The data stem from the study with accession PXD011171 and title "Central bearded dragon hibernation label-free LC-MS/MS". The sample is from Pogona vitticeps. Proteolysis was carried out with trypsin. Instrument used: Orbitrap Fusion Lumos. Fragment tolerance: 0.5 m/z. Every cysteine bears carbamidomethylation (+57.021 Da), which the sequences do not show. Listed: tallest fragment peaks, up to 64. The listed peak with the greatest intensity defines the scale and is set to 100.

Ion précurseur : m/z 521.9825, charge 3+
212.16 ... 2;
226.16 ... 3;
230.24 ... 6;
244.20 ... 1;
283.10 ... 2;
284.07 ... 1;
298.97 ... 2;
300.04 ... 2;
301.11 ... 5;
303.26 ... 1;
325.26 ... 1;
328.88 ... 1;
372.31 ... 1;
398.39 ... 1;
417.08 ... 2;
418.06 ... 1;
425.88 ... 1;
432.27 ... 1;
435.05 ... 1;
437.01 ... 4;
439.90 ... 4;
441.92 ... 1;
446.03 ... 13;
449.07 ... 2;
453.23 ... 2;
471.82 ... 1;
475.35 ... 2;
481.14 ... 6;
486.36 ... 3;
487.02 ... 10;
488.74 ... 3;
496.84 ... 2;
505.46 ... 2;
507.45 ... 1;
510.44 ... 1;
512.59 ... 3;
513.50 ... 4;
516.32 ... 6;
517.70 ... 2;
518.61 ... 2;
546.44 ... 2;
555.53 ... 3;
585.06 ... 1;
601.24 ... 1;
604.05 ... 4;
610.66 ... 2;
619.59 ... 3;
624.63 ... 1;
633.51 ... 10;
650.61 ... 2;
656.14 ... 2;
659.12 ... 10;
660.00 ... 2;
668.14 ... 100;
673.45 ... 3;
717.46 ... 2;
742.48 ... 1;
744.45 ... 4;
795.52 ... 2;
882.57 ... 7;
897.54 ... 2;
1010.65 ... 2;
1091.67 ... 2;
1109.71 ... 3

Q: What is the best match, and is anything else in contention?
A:
  TKPQVQPEKRKPK (confident, 99%)

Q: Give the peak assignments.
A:
m/z 882.57: y7+
m/z 1010.65: y8+
m/z 1109.71: y9+
m/z 555.53: y9++
m/z 619.59: y10++
m/z 668.14: y11++
m/z 230.24: b2+
m/z 226.16: y2-H2O+
m/z 546.44: y9-H2O++
m/z 659.12: y11-H2O++
m/z 212.16: b2-H2O+
m/z 446.03: b8-H2O++ or y11+++
m/z 516.32: precursor-H2O+++

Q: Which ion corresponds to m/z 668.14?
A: Peak at m/z 668.14, assigned y11++: the last 11 residues (PQVQPEKRKPK), charge 2+.